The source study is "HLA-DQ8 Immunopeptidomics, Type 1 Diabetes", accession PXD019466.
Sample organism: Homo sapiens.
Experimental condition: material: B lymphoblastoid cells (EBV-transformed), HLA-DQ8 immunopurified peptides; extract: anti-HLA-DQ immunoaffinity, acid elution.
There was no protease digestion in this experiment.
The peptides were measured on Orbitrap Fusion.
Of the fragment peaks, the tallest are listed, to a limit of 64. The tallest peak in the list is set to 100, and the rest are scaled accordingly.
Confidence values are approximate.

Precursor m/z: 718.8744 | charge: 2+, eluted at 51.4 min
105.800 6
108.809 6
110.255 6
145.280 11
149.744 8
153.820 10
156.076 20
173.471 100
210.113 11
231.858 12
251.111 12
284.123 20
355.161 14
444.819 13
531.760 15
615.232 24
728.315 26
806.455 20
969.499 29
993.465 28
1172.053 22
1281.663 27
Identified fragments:
156.076  y1 +H
615.232  y5
728.315  y6 +I
969.499  y8 +KI
284.123  b3 +APD
355.161  b4 +A
1281.663  b12
Best match: APDALKIITENDH, near certain, 99%
Monoisotopic mass: 1435.7307 Da; Matched intensity: 36%; Cleavages seen: 6 of 12; Source protein: Sortilin-related receptor (SORL1, Q92673); Protein's organism: Homo sapiens